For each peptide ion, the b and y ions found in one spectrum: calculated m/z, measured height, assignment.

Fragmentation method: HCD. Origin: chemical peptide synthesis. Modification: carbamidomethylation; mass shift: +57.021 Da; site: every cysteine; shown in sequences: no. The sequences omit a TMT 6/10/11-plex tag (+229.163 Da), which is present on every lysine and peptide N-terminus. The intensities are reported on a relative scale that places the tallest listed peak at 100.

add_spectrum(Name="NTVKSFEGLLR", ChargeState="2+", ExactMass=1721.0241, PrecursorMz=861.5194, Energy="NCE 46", mz_array=[175.119,288.203,344.213,401.287,445.261,458.309,494.813,544.329,568.347,587.351,632.869,661.379,717.922,734.420,821.452,901.587,988.619,1178.709], intensity_array=[100,8,57,5,52,58,4,31,6,7,8,11,3,8,11,8,5,5], ann=["y1","y2","b1","y3","b2","y4","b5++","b3","b6++","y5","b7++","b8++","b9++","y6","y7","b4","b5","y8"])

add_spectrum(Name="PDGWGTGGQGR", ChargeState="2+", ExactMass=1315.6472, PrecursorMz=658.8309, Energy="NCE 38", mz_array=[175.119,232.140,327.223,360.199,417.220,442.250,474.242,499.271,575.290,632.311,685.351,742.372,818.390,843.420,875.412,900.441,957.463,990.439,1085.521], intensity_array=[34,9,1,3,5,100,9,15,4,17,13,11,6,8,77,6,9,6,5], ann=["y1","y2","b1","y3","y4","b2","y5","b3","y6","y7","b4","b5","y8","b6","y9","b7","b8","y10","b9"])

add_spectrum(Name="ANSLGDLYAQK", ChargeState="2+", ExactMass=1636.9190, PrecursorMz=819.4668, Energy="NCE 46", mz_array=[301.207,376.276,415.250,502.282,504.334,575.371,615.366,672.388,738.435,787.415,900.499,1063.562], intensity_array=[52,36,49,45,11,14,14,9,8,100,13,4], ann=["b1","y1","b2","b3","y2","y3","b4","b5","y4","b6","b7","b8"])

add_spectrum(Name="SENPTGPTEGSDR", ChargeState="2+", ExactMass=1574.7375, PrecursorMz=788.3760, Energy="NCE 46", mz_array=[175.119,290.146,317.202,377.178,434.199,446.245,560.288,563.242,657.341,664.290,758.388,761.342,815.410,818.364,919.412,1016.464,1130.507,1259.550,1401.633], intensity_array=[100,10,45,5,41,63,79,8,11,4,14,7,16,15,7,21,8,3,3], ann=["y1","y2","b1","y3","y4","b2","b3","y5","b4","y6","b5","y7","b6","y8","y9","y10","y11","y12","b12"])

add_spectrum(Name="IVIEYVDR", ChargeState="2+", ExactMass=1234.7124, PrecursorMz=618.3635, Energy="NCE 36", mz_array=[175.119,290.146,343.254,389.214,442.323,552.278,555.407,681.320,684.449,794.404,847.513,893.473,946.581,1061.608], intensity_array=[100,4,39,3,32,28,22,8,61,15,33,42,10,29], ann=["y1","y2","b1","y3","b2","y4","b3","y5","b4","y6","b5","y7","b6","b7"])

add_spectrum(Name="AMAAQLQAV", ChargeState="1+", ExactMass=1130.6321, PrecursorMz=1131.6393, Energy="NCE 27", mz_array=[301.207,317.182,432.248,503.285,558.325,574.322,702.381,815.465,831.439,943.523,1014.560], intensity_array=[9,2,21,36,2,47,93,95,3,100,72], ann=["b1","y3","b2","b3","y5","b4","b5","b6","y8","b7","b8"])

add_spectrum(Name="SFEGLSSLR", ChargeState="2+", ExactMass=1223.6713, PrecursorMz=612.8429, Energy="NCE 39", mz_array=[175.119,288.203,317.202,375.235,462.267,464.271,593.313,632.373,650.335,761.415,763.419,850.451,908.484,937.483,1050.567], intensity_array=[100,12,34,6,9,14,40,62,71,18,49,33,29,41,22], ann=["y1","y2","b1","y3","y4","b2","b3","y6","b4","y7","b5","b6","y8","b7","b8"])

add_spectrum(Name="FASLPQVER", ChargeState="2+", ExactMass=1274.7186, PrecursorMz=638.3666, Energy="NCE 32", mz_array=[175.119,304.162,377.239,403.230,448.276,535.308,628.341,648.392,741.425,745.445,828.457,873.503,899.495,972.572,1101.614], intensity_array=[62,4,29,3,18,36,32,100,7,2,18,30,36,10,20], ann=["y1","y2","b1","y3","b2","b3","y5","b4","y6","b5","y7","b6","y8","b7","b8"])

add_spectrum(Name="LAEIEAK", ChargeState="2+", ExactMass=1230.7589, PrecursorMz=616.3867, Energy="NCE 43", mz_array=[343.254,376.276,414.291,447.313,543.334,576.355,656.418,689.440,785.461,818.482,856.498,889.519], intensity_array=[72,66,49,56,100,27,24,17,27,9,8,21], ann=["b1","y1","b2","y2","b3","y3","b4","y4","b5","y5","b6","y6"])

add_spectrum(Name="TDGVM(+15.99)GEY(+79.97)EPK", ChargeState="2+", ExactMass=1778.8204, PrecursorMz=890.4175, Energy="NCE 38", mz_array=[331.218,376.276,446.245,473.328,503.266,602.335,749.370,806.392,845.401,935.434,974.443,1031.465,1178.464,1307.506,1334.590], intensity_array=[13,9,71,100,20,29,5,1,9,3,2,13,3,2,2], ann=["b1","y1","b2","y2","b3","b4","b5","b6","y4","b7","y5","y6","b8","b9","y9"])

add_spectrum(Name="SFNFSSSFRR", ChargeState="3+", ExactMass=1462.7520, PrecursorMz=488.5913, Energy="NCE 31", mz_array=[166.114,175.119,239.648,283.164,317.202,326.680,331.220,370.196,443.730,464.271,478.288,500.752,565.320,574.286,578.314,645.327,652.353,725.382,739.385,812.414,886.453,899.446,986.478,1133.547], intensity_array=[1,43,3,6,9,9,2,7,7,29,3,3,7,8,100,40,16,30,9,7,2,2,3,2], ann=["y2++","y1","y3++","y4++","b1","y5++","y2","y6++","y7++","b2","y3","y8++","y4","y9++","b3","b9++","y5","b4","y6","b5","y7","b6","b7","b8"])

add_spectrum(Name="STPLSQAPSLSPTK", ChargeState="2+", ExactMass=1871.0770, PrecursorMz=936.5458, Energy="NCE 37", mz_array=[317.202,376.276,418.250,477.323,479.792,515.303,574.376,628.387,661.408,715.419,727.924,774.492,843.477,861.524,914.514,958.577,1029.614,1098.599,1157.673,1211.683,1244.705,1298.715,1357.789,1454.842], intensity_array=[43,39,69,7,1,3,100,25,47,23,1,10,37,6,36,59,16,5,3,4,6,5,1,7], ann=["b1","y1","b2","y2","y7++","b3","y3","b4","y4","b5","y12++","y5","b6","y6","b7","y7","y8","b9","y9","b10","y10","b11","y11","y12"])